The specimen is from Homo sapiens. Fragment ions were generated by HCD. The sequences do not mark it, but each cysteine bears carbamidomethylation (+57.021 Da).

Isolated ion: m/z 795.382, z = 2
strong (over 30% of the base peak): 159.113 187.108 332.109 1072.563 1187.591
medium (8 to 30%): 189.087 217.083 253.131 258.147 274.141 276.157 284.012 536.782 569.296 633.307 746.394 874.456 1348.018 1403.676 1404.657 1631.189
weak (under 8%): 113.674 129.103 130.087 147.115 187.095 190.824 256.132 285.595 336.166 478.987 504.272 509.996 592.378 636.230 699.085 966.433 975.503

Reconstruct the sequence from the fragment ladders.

Precursor m/z 795.382, charge 2+, neutral mass 1588.749 Da.

y ladder (C-terminus first), start = water + proton (19.018):
y1 147.115: +128.097 = K
y2 276.157: +129.042 = E
y4 504.272: +228.115 = a gap (could be D + L/I, or E + V, in either order)
y5 633.307: +129.035 = E
y6 746.394: +113.087 = L/I
y7 874.456: +128.062 = Q
y8 975.503: +101.047 = T
y9 1072.563: +97.060 = P
y10 1187.591: +115.028 = D
y12 1403.676: +216.085 = a gap (could be D + T, or E + S, in either order)
MH+ exceeds the last y ion by 186.08, corresponding to a gap (could be W, or A + D, or E + G, or S + V, in either order)

b-ion ladder, read starting at the N-terminus, from a single proton (1.007):
b2 187.108: +186.101 = a gap (could be S + V, in either order)
b3 274.141: +87.033 = S

b 274.141 plus y 1187.591 differs from the neutral mass plus two protons by 129.03 = E

Putting the steps together: <gap 186.101>SEDPTQLE<gap 228.115>EK. This is not a full sequence. I and L are not distinguished.

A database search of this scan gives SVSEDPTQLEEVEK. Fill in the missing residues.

186.101 Da is SV, whose residues add up to 186.100.
228.115 Da is EV, whose residues add up to 228.111.
Total: 1588.747 Da calculated, 1588.749 Da from the precursor.

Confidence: 0.99
Annotated peaks: 159.113 a2+, 1072.563 y9+, 187.108 b2+, 1187.591 y10+, 332.109 internal SED, 1403.676 y12+, 536.782 y9++, 746.394 y6+, 217.083 internal SE, 633.307 y5+, 874.456 y7+, 274.141 b3+, 276.157 y2+, 569.296 internal PTQLE, 189.087 internal SE-CO, 258.147 y2-H2O+, 975.503 y8+, 504.272 y4+, 147.115 y1+, 256.132 b3-H2O+, 130.087 y1-NH3+, 129.103 y1-H2O+